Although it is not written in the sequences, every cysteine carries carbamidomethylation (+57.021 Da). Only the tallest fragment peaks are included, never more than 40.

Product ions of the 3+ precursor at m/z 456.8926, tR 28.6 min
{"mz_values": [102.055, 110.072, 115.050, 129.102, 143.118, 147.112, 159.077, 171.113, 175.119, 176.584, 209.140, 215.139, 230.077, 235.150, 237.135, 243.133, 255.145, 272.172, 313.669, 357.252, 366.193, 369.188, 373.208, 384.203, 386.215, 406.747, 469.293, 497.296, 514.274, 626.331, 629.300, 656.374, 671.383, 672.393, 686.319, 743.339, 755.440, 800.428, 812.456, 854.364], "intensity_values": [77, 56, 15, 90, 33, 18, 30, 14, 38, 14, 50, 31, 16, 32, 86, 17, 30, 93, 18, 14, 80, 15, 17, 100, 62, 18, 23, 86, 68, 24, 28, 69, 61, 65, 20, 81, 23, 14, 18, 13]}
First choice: HVFVE(me)GGDQNPR (75%) or something unlisted (25%)
Fragment ions: 384.20 b3 | 272.17 y2 | 237.14 b2 | 743.34 y7 | 366.19 b3-H2O | 514.27 y4 | 386.22 y3 | 110.07 imm(H) | 209.14 a2 | 175.12 y1 | 215.14 internal-VE(me)-CO | 255.15 y2-NH3 | 629.30 y5 | 626.33 b5 | 686.32 y6 | 313.67 b5 2+ | 243.13 internal-VE(me) | 230.08 internal-GGD | 369.19 y3-NH3 | 115.05 internal-GG

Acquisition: Sample source (organism): Methylocystis hydrogenophila. Protein digestion was performed with trypsin. The instrument used was Q Exactive.